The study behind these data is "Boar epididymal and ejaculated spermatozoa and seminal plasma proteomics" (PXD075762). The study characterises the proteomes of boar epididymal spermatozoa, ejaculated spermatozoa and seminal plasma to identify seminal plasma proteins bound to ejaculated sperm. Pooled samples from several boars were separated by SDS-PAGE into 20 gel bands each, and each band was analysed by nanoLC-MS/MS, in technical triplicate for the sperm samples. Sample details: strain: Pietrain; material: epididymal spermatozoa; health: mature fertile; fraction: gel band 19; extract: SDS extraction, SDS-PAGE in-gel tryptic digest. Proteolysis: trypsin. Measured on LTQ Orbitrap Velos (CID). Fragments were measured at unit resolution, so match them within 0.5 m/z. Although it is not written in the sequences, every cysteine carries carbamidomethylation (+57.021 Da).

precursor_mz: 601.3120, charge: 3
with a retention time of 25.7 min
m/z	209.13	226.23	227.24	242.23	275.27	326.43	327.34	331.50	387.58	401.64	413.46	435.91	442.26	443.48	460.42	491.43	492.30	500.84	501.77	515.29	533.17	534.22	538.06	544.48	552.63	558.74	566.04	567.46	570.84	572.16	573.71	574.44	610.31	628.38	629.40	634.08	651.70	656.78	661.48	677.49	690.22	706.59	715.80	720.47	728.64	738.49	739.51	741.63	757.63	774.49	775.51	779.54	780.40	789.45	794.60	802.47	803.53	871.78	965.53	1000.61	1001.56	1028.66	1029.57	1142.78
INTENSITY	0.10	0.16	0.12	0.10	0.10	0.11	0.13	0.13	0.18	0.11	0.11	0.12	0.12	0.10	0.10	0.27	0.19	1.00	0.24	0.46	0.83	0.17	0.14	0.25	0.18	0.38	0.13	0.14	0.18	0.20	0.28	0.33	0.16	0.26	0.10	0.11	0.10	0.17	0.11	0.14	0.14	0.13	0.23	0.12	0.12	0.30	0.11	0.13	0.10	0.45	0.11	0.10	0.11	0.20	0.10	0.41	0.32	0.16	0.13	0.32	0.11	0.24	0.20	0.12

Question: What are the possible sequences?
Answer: {"KPTM(+15.99)QLSPEIKPCEK": "99%"}

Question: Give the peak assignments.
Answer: 533.17: y4 | 661.48: y5 | 774.49: y6 | 1000.61: y8 | 500.84: y8(2+) | 544.48: y9(2+) | 738.49: y12(2+) | 558.74: y14(3+) | 226.23: b2 | 327.34: b3 | 802.47: b7 | 1028.66: b9 | 209.13: b2-NH3 | 534.22: y4 iso1 | 775.51: y6 iso1 | 1001.56: y8 iso1

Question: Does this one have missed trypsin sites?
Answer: Zero.

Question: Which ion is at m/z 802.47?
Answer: m/z 802.47 = b7; the first 7 residues (KPTMQLS), charge 1+.

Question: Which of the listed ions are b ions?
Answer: b2, b3, b7 and b9.

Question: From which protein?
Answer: WAP domain-containing protein (A0A8D1D1L5), residues 28 to 42; number of other genes with the same peptide: 1.